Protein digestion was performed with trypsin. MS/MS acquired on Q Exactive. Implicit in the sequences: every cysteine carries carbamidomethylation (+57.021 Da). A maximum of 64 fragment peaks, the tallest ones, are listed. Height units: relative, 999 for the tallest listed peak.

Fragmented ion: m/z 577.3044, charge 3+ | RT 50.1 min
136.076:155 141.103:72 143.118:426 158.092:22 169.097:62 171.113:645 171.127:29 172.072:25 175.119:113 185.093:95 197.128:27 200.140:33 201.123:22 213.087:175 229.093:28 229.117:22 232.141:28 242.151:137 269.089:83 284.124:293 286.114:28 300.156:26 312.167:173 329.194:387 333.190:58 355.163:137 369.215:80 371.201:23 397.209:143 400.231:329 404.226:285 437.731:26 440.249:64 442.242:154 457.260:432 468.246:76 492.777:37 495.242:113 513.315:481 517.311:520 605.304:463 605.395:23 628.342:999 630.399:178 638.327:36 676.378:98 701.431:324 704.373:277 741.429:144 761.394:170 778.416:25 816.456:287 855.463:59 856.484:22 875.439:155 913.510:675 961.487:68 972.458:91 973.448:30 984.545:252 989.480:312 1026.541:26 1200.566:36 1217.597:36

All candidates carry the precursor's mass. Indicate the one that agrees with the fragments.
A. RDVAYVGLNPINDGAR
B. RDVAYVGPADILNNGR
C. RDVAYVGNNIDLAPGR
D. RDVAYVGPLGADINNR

Choice C (RDVAYVGNNIDLAPGR).

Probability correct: 0.99
Fragment assignments:
136.076 → Y immonium
141.103 → internal AP-CO
158.092 → y1-NH3
169.097 → internal AP
172.072 → internal GN
175.119 → y1
201.123 → internal ID-CO
229.093 → internal NN
229.117 → internal ID
232.141 → y2
286.114 → internal GNN
300.156 → internal DLA
312.167 → y3-NH3
329.194 → y3
371.201 → b3
397.209 → internal DLAP
400.231 → y4
442.242 → b4
495.242 → b9++
513.315 → y5
605.304 → b5
628.342 → y6
676.378 → a6
704.373 → b6
741.429 → y7
761.394 → b7
855.463 → y8
875.439 → b8
961.487 → a9
972.458 → b9-NH3
989.480 → b9
1026.541 → y10
1200.566 → b11-NH3
1217.597 → b11
Probably mixed in: AVAPDAIIATGR/2 at m/z 577.83, with b2 171.113, b3 242.151, y3 333.190, y4 404.226, y5 517.311, y7 701.431, y8 816.456, y9 913.510, y10 984.545